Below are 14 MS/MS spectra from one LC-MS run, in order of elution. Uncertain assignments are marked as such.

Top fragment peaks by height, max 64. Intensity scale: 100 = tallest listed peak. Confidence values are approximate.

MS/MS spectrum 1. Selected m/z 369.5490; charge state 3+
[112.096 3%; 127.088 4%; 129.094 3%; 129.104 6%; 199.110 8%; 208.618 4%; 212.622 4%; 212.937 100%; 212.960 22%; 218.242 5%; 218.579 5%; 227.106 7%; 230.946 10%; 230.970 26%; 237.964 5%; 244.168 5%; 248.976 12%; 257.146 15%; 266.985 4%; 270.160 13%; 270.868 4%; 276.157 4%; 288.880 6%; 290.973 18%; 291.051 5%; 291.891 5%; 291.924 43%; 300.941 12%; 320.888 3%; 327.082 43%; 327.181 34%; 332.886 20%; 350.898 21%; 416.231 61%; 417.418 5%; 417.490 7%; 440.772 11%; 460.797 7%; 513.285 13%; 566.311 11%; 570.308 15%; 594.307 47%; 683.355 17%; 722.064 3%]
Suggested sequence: unidentified
Observed mass: 1105.625 Da

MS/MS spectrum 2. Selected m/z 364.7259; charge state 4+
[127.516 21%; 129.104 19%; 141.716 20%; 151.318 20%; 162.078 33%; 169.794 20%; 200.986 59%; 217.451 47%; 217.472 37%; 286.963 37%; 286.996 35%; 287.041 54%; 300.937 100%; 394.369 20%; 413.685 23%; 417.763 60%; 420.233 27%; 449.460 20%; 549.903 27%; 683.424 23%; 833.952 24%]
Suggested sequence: none found
Observed mass: 1454.874 Da

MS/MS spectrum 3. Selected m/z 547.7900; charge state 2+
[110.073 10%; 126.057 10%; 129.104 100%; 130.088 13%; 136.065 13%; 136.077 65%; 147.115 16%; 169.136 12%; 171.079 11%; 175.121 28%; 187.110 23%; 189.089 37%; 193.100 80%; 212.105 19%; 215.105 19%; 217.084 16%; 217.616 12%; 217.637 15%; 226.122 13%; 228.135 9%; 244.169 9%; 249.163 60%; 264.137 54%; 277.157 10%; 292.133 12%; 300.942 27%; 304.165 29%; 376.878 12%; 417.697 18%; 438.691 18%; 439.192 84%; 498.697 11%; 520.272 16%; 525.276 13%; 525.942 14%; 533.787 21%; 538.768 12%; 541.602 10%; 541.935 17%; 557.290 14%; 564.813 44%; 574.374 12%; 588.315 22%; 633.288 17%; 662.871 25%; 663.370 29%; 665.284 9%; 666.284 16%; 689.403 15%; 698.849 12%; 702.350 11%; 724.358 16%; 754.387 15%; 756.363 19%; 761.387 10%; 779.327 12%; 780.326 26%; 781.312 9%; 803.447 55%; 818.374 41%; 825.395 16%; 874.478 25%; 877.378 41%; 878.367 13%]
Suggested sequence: unknown
Observed mass: 1093.565 Da

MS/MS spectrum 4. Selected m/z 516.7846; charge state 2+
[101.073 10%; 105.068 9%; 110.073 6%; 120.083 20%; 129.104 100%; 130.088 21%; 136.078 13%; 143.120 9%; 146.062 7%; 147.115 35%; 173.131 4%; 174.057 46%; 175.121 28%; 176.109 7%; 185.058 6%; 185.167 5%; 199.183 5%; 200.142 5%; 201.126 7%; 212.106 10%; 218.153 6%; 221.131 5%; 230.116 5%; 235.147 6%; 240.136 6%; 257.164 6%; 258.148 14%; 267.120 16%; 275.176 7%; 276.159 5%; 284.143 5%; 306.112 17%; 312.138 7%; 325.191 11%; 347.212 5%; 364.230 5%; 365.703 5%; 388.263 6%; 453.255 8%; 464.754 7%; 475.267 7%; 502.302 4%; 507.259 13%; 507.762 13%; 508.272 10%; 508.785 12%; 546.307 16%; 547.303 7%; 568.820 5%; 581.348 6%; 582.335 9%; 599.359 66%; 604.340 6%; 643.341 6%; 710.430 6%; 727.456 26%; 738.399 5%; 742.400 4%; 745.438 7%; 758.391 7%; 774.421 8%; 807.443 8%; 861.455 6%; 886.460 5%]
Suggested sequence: unassigned
Observed mass: 1031.555 Da

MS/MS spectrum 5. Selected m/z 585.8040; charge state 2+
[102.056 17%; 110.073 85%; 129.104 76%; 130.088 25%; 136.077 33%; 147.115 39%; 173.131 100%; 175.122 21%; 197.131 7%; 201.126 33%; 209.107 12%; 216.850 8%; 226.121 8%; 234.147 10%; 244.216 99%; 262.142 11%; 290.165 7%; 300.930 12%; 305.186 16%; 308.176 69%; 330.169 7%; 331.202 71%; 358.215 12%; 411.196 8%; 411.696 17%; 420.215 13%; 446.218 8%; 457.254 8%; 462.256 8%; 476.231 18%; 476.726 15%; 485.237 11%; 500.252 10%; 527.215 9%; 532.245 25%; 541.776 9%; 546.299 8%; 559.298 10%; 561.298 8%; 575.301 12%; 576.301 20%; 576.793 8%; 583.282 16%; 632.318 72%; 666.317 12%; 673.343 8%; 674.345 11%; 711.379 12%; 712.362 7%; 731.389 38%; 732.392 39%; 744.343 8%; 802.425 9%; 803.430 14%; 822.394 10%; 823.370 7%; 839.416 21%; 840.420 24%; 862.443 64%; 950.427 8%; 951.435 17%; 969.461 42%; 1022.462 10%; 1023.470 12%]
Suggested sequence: not identified
Observed mass: 1169.593 Da

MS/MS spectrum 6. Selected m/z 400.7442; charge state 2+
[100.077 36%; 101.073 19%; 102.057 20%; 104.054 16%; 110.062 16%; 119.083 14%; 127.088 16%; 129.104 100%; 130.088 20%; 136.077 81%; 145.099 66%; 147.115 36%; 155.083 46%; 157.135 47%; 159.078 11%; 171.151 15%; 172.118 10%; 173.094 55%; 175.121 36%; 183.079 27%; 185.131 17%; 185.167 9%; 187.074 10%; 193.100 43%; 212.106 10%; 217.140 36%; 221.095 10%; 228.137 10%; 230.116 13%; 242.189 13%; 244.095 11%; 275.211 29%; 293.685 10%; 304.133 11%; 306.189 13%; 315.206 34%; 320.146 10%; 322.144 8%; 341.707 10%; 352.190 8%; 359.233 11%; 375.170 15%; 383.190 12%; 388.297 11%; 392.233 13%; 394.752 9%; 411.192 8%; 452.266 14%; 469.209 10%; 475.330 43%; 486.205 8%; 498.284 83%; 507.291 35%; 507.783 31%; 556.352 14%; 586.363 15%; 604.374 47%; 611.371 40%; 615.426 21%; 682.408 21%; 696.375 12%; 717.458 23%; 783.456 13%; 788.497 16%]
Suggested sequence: unidentified
Observed mass: 799.474 Da

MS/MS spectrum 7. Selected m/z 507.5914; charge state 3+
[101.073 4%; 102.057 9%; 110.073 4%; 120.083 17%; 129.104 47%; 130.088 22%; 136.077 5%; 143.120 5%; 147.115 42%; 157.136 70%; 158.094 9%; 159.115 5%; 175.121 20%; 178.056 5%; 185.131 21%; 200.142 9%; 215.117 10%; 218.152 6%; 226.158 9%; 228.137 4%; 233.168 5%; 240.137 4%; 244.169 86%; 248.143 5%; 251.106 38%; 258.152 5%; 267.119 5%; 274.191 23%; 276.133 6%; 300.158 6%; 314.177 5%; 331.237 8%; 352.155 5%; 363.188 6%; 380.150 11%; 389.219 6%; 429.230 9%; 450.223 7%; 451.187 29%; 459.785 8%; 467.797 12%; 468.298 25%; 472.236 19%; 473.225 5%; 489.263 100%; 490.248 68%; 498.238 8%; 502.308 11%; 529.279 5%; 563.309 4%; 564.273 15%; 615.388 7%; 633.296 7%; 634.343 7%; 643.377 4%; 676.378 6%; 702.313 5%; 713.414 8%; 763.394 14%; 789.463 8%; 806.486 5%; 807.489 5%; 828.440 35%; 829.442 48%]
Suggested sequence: no confident match
Observed mass: 1519.752 Da

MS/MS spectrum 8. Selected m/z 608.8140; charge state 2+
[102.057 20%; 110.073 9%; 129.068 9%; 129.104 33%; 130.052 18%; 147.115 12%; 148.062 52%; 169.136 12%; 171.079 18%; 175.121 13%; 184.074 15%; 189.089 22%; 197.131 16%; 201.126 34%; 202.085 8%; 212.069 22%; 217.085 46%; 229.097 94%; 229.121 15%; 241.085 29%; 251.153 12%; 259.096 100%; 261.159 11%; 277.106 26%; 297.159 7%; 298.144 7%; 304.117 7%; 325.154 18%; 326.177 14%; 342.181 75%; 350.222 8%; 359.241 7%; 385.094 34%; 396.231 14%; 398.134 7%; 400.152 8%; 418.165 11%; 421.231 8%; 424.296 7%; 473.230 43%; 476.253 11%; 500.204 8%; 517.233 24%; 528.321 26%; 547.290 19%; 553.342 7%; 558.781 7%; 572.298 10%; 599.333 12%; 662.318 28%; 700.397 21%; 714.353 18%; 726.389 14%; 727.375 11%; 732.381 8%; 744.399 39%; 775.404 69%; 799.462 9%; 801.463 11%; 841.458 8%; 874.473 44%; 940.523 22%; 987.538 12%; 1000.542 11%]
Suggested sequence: no confident match
Observed mass: 1215.613 Da

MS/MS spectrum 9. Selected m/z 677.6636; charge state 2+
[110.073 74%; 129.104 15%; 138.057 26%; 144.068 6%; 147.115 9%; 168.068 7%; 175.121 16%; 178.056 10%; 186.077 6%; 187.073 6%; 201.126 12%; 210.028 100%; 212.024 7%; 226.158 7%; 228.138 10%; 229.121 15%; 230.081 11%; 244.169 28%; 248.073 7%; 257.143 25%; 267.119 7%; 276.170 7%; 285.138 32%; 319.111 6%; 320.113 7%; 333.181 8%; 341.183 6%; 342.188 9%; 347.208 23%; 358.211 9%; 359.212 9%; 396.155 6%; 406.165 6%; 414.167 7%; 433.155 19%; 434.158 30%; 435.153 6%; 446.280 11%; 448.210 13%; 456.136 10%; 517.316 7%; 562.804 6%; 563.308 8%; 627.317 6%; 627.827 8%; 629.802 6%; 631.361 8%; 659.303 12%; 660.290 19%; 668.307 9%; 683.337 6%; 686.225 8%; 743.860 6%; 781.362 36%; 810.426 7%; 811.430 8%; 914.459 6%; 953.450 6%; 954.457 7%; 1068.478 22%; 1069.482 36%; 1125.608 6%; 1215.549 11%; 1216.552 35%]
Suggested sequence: unknown
Observed mass: 1353.313 Da

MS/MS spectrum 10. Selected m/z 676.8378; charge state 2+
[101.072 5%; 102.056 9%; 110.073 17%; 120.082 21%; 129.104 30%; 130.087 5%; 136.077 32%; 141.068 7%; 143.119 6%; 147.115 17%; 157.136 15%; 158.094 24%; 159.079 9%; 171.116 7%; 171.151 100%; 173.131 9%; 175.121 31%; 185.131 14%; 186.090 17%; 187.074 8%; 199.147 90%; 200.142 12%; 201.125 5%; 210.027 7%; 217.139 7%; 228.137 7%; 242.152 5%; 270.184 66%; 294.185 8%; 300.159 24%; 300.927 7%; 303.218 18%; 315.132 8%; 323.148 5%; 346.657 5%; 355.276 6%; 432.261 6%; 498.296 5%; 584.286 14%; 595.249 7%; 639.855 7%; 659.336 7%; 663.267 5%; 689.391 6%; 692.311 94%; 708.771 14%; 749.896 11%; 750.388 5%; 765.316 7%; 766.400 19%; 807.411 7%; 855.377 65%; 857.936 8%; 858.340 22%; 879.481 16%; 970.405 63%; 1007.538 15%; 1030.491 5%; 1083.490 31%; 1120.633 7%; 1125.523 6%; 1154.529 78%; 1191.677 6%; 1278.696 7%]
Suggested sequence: no confident match
Observed mass: 1351.661 Da

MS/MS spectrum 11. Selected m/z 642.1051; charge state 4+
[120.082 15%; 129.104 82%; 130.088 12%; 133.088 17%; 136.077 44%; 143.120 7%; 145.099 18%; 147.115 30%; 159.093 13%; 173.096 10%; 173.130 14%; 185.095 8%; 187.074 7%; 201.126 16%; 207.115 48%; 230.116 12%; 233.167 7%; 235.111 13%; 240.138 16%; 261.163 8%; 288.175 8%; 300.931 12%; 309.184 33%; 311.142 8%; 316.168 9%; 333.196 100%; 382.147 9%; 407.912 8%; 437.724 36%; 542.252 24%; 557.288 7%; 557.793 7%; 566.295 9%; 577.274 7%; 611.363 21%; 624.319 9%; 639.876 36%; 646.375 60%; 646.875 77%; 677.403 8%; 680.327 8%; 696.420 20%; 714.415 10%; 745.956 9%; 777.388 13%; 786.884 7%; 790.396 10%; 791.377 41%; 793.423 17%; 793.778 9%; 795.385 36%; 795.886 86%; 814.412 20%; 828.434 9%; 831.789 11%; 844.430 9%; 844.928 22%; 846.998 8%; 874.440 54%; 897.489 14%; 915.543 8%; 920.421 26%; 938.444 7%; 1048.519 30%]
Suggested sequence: no reliable match
Observed mass: 2564.391 Da

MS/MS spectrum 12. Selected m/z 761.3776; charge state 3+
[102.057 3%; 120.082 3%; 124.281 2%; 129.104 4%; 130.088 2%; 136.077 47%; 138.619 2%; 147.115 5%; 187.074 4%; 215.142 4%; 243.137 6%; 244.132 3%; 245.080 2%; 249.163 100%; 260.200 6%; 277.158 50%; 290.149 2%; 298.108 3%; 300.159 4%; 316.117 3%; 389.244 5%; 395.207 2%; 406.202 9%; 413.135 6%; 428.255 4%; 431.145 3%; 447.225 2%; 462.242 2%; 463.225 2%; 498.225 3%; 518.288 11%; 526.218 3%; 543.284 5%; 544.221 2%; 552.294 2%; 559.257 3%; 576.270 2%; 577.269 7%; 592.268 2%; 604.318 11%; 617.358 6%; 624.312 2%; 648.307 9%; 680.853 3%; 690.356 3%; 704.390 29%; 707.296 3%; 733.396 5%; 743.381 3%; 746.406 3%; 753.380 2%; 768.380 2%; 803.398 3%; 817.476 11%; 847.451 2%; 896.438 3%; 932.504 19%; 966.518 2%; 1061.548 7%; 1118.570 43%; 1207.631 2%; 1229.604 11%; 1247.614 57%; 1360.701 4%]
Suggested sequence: unknown
Observed mass: 2281.111 Da

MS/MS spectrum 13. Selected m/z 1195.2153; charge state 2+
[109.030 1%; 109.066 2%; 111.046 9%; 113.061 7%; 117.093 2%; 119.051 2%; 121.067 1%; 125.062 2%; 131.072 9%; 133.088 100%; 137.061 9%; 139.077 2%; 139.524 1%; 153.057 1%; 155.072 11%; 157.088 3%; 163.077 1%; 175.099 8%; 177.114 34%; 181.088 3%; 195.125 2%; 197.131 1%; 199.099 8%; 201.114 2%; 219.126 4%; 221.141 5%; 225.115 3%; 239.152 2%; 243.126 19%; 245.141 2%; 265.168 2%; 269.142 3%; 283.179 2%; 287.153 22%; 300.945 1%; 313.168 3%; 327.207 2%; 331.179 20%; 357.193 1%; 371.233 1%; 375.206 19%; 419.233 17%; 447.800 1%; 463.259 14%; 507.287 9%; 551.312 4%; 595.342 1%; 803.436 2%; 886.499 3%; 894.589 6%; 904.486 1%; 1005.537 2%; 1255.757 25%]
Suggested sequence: no peptide assigned
Observed mass: 2388.416 Da

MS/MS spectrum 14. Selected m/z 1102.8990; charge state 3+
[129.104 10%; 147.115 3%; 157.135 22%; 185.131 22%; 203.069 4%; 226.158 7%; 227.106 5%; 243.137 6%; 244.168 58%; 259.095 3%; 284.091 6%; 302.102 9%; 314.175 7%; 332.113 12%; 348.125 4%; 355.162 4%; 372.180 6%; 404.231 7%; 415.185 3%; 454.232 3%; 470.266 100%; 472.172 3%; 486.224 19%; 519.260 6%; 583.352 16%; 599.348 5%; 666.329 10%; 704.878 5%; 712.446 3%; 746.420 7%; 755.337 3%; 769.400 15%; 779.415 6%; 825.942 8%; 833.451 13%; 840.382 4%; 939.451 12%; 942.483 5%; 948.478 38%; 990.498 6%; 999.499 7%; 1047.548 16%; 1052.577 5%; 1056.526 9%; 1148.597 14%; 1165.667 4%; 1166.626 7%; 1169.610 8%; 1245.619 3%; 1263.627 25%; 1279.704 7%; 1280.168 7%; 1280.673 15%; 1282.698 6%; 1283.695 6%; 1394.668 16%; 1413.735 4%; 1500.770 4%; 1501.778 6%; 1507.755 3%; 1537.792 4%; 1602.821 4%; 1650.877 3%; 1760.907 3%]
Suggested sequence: no confident match
Observed mass: 3305.675 Da

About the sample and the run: Cells lysed in 8 M urea by bead beating, reduced (DTT), alkylated (chloroacetamide), trypsin digested, desalted; nanoLC C18 50 min gradient on Q Exactive HF-X, DDA, HCD, positive mode, label-free quantification. Recorded for this sample: material: bacterial cells; medium: meat simulation medium; time: exponential growth phase. The peptides result from digestion with trypsin. Fragmentation by HCD; spectra measured on Q Exactive HF-X.